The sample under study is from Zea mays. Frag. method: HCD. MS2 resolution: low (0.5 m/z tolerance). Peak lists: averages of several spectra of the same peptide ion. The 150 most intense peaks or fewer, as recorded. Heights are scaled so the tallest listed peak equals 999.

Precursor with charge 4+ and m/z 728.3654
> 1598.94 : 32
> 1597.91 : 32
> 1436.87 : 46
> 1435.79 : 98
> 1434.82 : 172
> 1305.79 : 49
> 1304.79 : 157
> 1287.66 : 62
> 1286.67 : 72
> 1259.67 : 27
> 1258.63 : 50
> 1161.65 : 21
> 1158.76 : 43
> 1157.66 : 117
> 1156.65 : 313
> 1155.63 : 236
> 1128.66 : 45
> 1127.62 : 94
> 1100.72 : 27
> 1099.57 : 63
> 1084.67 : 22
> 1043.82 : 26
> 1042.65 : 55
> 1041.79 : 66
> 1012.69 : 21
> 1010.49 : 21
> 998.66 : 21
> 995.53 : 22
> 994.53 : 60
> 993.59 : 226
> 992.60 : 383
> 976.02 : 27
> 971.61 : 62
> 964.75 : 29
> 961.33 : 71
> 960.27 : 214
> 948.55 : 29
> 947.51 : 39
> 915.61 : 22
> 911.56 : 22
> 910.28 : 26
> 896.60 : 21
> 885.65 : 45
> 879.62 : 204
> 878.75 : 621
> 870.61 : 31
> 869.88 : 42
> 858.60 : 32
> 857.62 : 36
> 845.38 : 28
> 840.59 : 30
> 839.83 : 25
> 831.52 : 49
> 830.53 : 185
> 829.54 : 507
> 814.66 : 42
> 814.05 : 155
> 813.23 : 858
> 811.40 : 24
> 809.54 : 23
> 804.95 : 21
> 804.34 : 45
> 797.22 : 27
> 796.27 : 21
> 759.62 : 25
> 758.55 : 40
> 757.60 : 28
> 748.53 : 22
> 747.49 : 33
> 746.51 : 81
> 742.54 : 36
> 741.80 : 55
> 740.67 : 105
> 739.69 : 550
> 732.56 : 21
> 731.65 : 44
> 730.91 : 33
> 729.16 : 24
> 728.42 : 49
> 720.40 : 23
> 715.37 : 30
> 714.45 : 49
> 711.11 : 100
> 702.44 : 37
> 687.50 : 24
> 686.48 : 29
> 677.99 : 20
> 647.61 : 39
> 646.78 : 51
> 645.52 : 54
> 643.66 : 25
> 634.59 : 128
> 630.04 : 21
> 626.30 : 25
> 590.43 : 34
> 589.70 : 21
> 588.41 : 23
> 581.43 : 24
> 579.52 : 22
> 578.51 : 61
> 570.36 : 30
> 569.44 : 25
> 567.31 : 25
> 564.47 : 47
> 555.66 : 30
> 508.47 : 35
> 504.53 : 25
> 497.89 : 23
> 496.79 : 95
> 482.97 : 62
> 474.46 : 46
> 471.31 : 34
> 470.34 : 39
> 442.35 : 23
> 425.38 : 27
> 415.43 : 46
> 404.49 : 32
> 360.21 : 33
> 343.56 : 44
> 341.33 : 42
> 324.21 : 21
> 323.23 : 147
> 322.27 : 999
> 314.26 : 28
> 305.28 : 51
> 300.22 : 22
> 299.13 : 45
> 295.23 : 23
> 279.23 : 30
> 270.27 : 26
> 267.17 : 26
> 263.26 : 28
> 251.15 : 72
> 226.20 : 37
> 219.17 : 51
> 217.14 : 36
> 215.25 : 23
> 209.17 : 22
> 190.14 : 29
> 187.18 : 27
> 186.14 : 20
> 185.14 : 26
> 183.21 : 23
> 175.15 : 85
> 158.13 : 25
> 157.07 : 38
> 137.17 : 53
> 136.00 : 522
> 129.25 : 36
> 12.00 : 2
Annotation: 175.15 = y1 +R, 322.27 = y2 +F, 746.51 = y6, 711.11 = y11^2, 739.69 = y12^2 +G, 813.23 = y13^2 +F, 878.75 = y14^2 +M, 960.27 = y15^2 +Y, 185.14 = b2 +AL, 341.33 = b3 +R, 470.34 = b4 +E, 567.31 = b5 +P, 714.45 = b6 +F, 829.54 = b7 +D, 992.60 = b8 +Y, 496.79 = b8^2, 1155.63 = b9 +Y, 1286.67 = b10 +M, 305.28 = y2-17, 998.66 = y8-17, 1127.62 = a9, 136.00 = immonium Y, 747.49 = y6 isotope, 830.53 = b7 isotope, 993.59 = b8 isotope, 1287.66 = b10 isotope
Putative peptide: ALREPFDYYMFGQNYIRPLVDFR, probability 0.99
Mods: none; Elemental formula: C137H196N34O35S; Monoisotopic mass: 2909.4323 Da; Share of listed intensity explained: 53%